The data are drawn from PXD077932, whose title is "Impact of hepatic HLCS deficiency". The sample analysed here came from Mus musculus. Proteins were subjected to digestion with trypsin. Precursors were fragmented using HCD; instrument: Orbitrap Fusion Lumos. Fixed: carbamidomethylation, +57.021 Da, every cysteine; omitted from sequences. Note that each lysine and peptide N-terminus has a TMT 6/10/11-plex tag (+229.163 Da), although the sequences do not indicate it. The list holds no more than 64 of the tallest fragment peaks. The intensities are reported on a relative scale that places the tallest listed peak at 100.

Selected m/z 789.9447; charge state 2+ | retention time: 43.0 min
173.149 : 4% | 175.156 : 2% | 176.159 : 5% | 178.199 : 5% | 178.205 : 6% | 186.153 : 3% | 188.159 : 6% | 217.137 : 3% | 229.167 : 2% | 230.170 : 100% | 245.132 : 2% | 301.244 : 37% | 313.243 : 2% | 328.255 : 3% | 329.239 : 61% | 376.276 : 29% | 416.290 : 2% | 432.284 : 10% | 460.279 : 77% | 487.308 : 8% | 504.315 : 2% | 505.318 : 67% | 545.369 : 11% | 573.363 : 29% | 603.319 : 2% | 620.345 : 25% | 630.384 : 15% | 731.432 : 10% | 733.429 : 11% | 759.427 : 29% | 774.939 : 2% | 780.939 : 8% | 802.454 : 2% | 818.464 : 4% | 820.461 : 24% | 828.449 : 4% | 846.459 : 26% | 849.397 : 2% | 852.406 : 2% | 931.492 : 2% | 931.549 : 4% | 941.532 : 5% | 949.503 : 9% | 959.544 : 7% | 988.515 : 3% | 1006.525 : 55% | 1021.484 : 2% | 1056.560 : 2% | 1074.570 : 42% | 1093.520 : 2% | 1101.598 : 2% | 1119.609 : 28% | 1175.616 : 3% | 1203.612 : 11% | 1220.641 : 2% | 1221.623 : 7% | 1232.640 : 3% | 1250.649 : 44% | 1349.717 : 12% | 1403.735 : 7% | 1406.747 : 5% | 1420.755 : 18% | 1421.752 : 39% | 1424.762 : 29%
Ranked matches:
  VMIGESIDEK (0.99)
Chemical formula: C63[13C]8H121N13[15N]2O22S | Matched intensity: 83% | Bond coverage: 9 of 9 | Protein's organism: Mus musculus
Fragment annotation:
| m/z | ion |
|---|---|
| 376.276 | y(1) |
| 505.318 | y(2) |
| 620.345 | y(3) |
| 733.429 | y(4) |
| 820.461 | y(5) |
| 949.503 | y(6) |
| 1006.525 | y(7) |
| 1119.609 | y(8) |
| 1250.649 | y(9) |
| 329.239 | b(1) |
| 460.279 | b(2) |
| 573.363 | b(3) |
| 630.384 | b(4) |
| 759.427 | b(5) |
| 846.459 | b(6) |
| 959.544 | b(7) |
| 1074.570 | b(8) |
| 1203.612 | b(9) |
| 487.308 | y(2)-H2O |
| 603.319 | y(3)-NH3 |
| 802.454 | y(5)-H2O |
| 931.492 | y(6)-H2O |
| 988.515 | y(7)-H2O |
| 1101.598 | y(8)-H2O |
| 1232.640 | y(9)-H2O |
| 828.449 | b(6)-H2O |
| 941.532 | b(7)-H2O |
| 1056.560 | b(8)-H2O |
| 301.244 | a(1) |
| 432.284 | a(2) |
| 545.369 | a(3) |
| 731.432 | a(5) |
| 818.464 | a(6) |
| 931.549 | a(7) |
| 1175.616 | a(9) |
| 780.939 | precursor-H2O^2 |
| 217.137 | internal MI-CO |
| 245.132 | internal MI |
| 230.170 | cleaved tag |